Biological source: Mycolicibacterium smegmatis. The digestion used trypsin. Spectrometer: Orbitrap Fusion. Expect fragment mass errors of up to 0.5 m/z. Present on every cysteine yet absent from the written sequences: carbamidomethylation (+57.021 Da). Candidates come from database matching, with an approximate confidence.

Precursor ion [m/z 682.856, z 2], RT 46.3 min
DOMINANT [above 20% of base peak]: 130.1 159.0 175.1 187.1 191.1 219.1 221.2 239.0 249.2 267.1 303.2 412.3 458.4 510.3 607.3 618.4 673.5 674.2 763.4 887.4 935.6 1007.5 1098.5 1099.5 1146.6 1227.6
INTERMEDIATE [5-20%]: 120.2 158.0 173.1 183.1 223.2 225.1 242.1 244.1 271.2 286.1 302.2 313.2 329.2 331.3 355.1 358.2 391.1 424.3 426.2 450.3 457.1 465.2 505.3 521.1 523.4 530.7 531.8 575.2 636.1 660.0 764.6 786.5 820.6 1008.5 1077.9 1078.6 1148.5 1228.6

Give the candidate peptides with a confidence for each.
FADGSTLTNPTIK, probability 99%

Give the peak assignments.
130.1	y1-NH3
191.1	a2
219.1	b2
242.1	y2-H2O
391.1	b4
450.3	a5
458.4	y4
673.5	y6
786.5	y7
887.4	y8
1146.6	y11

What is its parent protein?
Glutaredoxin domain-containing protein (MSMEG_1947, A0QTS5), residues 63 to 75.